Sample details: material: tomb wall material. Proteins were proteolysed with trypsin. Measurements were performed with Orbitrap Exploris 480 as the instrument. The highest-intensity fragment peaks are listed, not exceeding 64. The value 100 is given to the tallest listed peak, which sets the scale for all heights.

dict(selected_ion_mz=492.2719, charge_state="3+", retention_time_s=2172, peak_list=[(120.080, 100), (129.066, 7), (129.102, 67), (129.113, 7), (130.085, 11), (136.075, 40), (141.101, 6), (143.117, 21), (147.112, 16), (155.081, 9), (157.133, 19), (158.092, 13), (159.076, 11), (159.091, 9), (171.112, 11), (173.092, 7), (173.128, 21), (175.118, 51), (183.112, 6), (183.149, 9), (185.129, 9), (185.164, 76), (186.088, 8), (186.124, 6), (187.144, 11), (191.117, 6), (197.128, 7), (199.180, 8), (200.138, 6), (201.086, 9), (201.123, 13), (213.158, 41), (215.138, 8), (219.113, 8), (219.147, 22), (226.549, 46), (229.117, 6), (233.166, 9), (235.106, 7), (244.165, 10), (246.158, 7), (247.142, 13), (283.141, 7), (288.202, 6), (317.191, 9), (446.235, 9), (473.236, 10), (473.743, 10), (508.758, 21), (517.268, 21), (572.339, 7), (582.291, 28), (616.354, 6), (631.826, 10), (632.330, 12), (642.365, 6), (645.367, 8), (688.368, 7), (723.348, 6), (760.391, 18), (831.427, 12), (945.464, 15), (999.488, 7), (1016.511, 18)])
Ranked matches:
1) VLVFANADKAEAAR (almost certain, 99%)
PTMs: none
Chemical formula: C65H107N19O20
Monoisotopic mass: 1473.7940 Da
Precursor mass error: -0.1 ppm
Backbone bonds with an ion: 13 of 13
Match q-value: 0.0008
Neutral mass: 1473.794 Da
Residues the ladder does not order: none
Peak annotations: 120.08 -> immonium F, 185.16 -> a2, 175.12 -> y1, 213.16 -> b2, 582.29 -> y11++, 219.15 -> internal VF-CO, 508.76 -> y10++, 517.27 -> y5, 760.39 -> y7, 1016.51 -> y10, 945.46 -> y9, 247.14 -> internal VF, 158.09 -> y1-NH3, 632.33 -> y12++ 13C, 831.43 -> y8, 631.83 -> y12++, 473.24 -> y9++, 317.19 -> y3, 446.24 -> y4, 201.09 -> internal AE, 186.09 -> internal AN, 645.37 -> y6, 219.11 -> internal FA, 246.16 -> y2, 999.49 -> y10-NH3, 173.09 -> internal AE-CO, 129.11 -> immonium R, 688.37 -> y13++, 200.14 -> internal KA, 191.12 -> internal FA-CO